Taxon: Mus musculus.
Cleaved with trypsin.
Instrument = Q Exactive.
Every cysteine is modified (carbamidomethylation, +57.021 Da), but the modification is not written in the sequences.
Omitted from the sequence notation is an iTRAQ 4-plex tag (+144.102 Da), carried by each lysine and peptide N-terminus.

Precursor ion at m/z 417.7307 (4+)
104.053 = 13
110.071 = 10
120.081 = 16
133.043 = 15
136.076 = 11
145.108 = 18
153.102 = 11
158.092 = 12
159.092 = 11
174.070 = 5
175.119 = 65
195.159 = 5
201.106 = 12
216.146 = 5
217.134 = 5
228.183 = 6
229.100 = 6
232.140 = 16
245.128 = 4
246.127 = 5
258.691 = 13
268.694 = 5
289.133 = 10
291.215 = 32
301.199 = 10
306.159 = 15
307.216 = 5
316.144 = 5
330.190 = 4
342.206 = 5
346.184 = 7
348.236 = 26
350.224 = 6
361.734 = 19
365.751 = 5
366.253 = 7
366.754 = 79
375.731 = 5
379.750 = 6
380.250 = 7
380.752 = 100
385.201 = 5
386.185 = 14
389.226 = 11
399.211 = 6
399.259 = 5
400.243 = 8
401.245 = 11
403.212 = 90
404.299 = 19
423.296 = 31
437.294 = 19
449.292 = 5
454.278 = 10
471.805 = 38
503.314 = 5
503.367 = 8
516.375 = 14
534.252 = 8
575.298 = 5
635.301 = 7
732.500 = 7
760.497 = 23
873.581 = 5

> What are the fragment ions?
imm(M): 104.05
imm(F): 120.08
imm(C(cam)): 133.04
whole tag: 145.11
y1-NH3+: 158.09
y1+: 175.12
internal MP-CO: 201.11
internal PF-CO: 217.13
internal MP: 229.10
internal PF: 245.13
b2++: 258.69
y2-NH3+: 289.13
y2+: 306.16
b3++: 307.22
b4++: 380.75
y3-H2O+: 385.20
y3-NH3+: 386.19
y3+: 403.21
b5++: 437.29
b2+: 516.38
y4+: 534.25
y5+: 635.30
a4+: 732.50
b4+: 760.50
b5+: 873.58

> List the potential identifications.
1. VKPFICTMPMR - 99%

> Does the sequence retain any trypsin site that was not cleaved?
Missed cleavages: none.